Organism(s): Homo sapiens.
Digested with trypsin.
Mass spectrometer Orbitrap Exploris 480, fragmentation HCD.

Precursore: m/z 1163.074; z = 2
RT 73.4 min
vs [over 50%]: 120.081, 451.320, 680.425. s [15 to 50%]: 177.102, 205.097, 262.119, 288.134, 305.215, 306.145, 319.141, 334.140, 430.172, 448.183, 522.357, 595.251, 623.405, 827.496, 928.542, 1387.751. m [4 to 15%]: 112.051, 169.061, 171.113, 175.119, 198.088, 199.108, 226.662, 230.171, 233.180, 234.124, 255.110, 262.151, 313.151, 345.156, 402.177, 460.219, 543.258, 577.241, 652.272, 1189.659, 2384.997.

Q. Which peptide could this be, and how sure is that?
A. [+42.0106]-SGFNFGGTGAPTGGFTFGTAK[+304.2071]
Confidence in the match: high
Close rivals: none in contention

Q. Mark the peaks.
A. immonium F (120.081), b2-H2O (169.061), int. PT-CO (171.113), int. GF-CO (177.102), int. PT (199.108), int. GF (205.097), int. FN-CO (234.124), int. FN (262.119), cleaved tag (305.215), a3 (306.145), int. PTGG (313.151), int. GFN (319.141), b3 (334.140), b4-H2O (430.172), b4 (448.183), y1 (451.320), int. PTGGF (460.219), y2 (522.357), b5-H2O (577.241), b5 (595.251), y3 (623.405), b6 (652.272), y4 (680.425), y5 (827.496), y6 (928.542), y9 (1189.659), y11 (1387.751)

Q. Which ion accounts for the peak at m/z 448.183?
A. m/z: 448.183 | Ion: b4 | Description: the first 4 residues (SGFN), charge 1+

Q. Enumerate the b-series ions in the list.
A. b3, b4, b5 and b6.